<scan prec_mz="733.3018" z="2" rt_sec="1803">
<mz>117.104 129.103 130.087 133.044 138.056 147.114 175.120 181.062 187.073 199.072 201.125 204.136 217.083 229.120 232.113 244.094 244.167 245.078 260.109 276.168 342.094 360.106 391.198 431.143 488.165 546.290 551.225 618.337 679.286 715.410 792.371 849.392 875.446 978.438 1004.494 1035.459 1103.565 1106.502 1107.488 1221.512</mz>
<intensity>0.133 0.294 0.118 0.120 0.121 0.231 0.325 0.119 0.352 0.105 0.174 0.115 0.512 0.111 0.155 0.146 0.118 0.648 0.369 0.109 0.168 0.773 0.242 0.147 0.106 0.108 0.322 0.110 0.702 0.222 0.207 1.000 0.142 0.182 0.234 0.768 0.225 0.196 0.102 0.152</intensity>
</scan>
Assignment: DEDAGEGIQC[Carbamidomethyl]SQ[Deamidated]R
Est. probability: 99%
Also possible: none in contention
PTMs: carbamidomethylation on C10 and deamidation on Q12
Calculated monoisotopic mass: 1464.5787 Da
Precursor error: +7.1 ppm
Intensity explained: 67%
Neutral mass: 1464.589 Da
Peak annotations: 849.392 [y7] | 360.106 [b3] | 1035.459 [y9] | 679.286 [y5] | 245.078 [b2] | 217.083 [a2] | 187.073 [internal DA] | 175.120 [y1] | 551.225 [y4] | 391.198 [y3] | 792.371 [y6] | 1106.502 [y10] | 978.438 [y8] | 342.094 [b3-H2O] | 1221.512 [y11] | 431.143 [b4] | 244.094 [internal DAG] | 133.044 [immonium C(cam)] | 488.165 [b5]

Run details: Sample organism: Homo sapiens. Conditions of this sample: method: Q Exactive, LC-MS/MS. The enzyme used for digestion was trypsin. The method of fragmentation was HCD.